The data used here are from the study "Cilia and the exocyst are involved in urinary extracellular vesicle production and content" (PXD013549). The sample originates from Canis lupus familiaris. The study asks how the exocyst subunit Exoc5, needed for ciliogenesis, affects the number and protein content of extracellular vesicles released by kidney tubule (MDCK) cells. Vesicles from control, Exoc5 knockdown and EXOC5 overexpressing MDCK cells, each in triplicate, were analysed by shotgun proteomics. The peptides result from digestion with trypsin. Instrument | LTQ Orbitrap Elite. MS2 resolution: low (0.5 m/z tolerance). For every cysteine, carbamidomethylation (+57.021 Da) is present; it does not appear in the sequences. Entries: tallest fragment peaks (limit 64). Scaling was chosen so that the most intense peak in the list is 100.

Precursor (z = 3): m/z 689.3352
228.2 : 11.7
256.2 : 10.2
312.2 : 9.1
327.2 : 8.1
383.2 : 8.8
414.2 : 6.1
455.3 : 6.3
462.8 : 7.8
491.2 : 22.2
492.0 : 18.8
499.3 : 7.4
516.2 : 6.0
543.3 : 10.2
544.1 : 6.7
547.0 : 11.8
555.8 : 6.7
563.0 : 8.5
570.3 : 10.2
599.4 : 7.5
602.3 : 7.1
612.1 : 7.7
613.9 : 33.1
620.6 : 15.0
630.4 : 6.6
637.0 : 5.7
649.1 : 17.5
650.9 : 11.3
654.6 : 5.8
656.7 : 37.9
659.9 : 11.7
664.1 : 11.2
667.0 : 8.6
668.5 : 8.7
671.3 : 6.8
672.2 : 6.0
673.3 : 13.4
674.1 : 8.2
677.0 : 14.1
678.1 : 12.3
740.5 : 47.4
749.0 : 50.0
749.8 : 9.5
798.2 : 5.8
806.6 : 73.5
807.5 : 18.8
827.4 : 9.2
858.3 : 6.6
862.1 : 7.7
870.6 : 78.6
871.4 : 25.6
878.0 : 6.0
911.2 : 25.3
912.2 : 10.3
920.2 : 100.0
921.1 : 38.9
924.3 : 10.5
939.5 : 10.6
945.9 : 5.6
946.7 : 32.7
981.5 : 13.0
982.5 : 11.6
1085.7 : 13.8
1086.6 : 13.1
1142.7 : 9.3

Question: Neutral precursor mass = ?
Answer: The calculation (m/z − 1.00728) × 3 returns 2064.984 Da.

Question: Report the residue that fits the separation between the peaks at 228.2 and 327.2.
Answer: Gap 99.0: valine (V), residue mass 99.1.

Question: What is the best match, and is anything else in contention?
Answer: VKVKDQEEEGPHFCAHR
Confidence: almost certain, 99%

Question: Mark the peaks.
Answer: 228.2 is b2 | 312.2 is y2 | 327.2 is b3 | 383.2 is y3 | 455.3 is b4 | 462.8 is y7^2+ | 491.2 is y8^2+ | 543.3 is y4 | 547.0 is y9-18^2+ | 555.8 is y9^2+ | 563.0 is b10-18^2+ | 570.3 is b5 | 613.9 is y15^3+ | 620.6 is b11^2+ or y10^2+ | 656.7 is y16^3+ | 673.3 is y5-17 | 749.0 is y12^2+ | 806.6 is y13^2+ | 827.4 is y6 or b7 | 870.6 is y14^2+ | 878.0 is b15^2+ | 911.2 is y15-18^2+ | 920.2 is y15^2+ | 924.3 is y7 | 946.7 is b16^2+ | 981.5 is y8 | 1085.7 is b9 | 1142.7 is b10